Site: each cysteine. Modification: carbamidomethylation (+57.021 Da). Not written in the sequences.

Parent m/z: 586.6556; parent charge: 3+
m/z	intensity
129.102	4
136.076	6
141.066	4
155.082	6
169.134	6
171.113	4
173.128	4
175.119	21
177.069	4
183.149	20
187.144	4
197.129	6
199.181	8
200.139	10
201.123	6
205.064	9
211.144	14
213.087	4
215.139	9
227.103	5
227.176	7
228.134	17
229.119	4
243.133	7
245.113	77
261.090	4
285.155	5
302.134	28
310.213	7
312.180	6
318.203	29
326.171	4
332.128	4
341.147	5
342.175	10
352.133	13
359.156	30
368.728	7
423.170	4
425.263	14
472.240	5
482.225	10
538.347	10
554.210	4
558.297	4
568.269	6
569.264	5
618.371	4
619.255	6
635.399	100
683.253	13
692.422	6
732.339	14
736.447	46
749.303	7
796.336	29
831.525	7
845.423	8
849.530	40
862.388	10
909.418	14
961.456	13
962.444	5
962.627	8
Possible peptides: {"M[+15.9949]GFAMELILTPIIHR": "high"}
Chemical formula: C80H132N20O20S2 | Calculated mass: 1756.9368 Da | Precursor error: +4.6 ppm | Matched intensity: 60% | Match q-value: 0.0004 | Observed mass: 1756.945 Da
Interpreted peaks:
141.07	b2-64
175.12	y1
177.07	a2
183.15	int. PI-28
187.14	int. LT-28
197.13	int. LT-18
199.18	int. LI-28
205.06	b2
211.14	int. PI
215.14	int. LT
227.18	int. LI
243.13	int. EL
261.09	int. ME
312.18	y2
318.20	y5(2+)
332.13	int. AME
352.13	b3
368.73	y6(2+)
423.17	b4
425.26	y3
538.35	y4
554.21	b5
618.37	y5-17
619.26	b6-64
635.40	y5
683.25	b6
732.34	b7-64
736.45	y6
796.34	b7
831.53	y7-18
845.42	b8-64
849.53	y7
909.42	b8

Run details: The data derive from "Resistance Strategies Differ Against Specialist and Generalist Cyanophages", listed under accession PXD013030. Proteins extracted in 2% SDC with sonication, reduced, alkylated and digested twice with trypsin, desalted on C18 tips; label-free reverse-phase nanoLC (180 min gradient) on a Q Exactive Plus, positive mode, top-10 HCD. The sample: organism: Synechococcus; treatment: cyanophage infection. Proteolysis was carried out with trypsin. Fragmentation was done with HCD.